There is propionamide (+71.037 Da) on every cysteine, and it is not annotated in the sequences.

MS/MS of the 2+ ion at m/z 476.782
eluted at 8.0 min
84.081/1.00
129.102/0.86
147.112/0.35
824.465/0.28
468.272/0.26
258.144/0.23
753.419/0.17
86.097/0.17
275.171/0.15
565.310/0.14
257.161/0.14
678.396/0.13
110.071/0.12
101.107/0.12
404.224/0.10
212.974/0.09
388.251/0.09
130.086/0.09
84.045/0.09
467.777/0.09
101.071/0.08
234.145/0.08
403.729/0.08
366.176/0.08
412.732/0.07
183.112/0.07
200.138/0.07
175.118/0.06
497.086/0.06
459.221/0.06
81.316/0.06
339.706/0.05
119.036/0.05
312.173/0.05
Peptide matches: {"KAVEHIQK": 0.99}
Modified residues: none
Molecular formula: C42H73N13O12
Monoisotopic mass: 951.5502 Da
Share of listed intensity explained: 91%
Bond coverage: 5 of 7
Protein match: Apolipoprotein A-IV (APOA4, Q32PJ2)
Position in protein: 44-51
Annotated peaks:
- imm(E-H2O), 84.045
- imm(K-NH3), 84.081
- imm(L/I), 86.097
- imm(Q), 101.071
- a1, 101.107
- imm(H), 110.071
- y1-H2O, 129.102
- y1-NH3, 130.086
- y1, 147.112
- b2-NH3, 183.112
- b2, 200.138
- y2-H2O, 257.161
- y2-NH3, 258.144
- y2, 275.171
- b6(2+), 339.706
- VEH internal, 366.176
- y3, 388.251
- b7(2+), 403.729
- y7-NH3(2+), 404.224
- y7(2+), 412.732
- p-H2O(2+), 467.777
- p-NH3(2+), 468.272
- b5, 565.310
- b6, 678.396
- y6, 753.419
- y7, 824.465

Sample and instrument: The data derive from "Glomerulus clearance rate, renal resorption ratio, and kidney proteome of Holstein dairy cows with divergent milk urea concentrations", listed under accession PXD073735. The specimen is from Bos taurus. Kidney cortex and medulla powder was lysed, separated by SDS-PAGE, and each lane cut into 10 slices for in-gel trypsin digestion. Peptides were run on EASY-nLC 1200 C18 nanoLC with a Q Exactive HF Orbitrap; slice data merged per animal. Digest: trypsin. Tandem mass spectra were obtained on Q Exactive HF.